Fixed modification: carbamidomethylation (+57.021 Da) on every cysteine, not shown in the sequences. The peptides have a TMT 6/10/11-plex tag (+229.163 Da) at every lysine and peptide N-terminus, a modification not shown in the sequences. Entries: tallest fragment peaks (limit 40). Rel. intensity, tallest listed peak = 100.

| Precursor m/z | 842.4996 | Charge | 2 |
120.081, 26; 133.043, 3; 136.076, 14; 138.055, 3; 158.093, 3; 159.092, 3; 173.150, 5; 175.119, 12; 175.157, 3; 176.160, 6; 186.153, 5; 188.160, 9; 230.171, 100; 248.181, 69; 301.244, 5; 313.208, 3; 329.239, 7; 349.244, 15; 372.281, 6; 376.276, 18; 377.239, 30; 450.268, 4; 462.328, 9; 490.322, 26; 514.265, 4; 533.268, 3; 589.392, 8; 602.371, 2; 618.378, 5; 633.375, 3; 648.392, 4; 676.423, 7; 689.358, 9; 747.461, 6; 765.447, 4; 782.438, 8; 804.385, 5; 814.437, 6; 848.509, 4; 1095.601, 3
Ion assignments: y1 at 376.276 | y3 at 618.378 | y4 at 765.447 | y8 at 1095.601 | b1 at 377.239 | b2 at 490.322 | b3 at 589.392 | b4 at 676.423 | b5 at 747.461 | b6 at 848.509 | a1 at 349.244 | a2 at 462.328 | Imm-F at 120.081 | intact tag at 230.171
Candidates, best first:
  FIVSATAFQNK (99%)
PTMs: only the fixed ones; Elemental formula: C73[13C]8H128N16[15N]2O20; Theoretical neutral mass: 1682.9761 Da; Error: +5.1 ppm; Cleavages seen: 9 of 10; Source protein: Rho guanine nucleotide exchange factor 10 (Arhgef10, Q8C033); Organism: Mus musculus; Neutral mass: 1682.985 Da; Order not shown by the fragments: Q9-N10

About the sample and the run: Sample organism: Mus musculus. The digesting enzyme was trypsin. The instrument in this experiment was Orbitrap Fusion Lumos.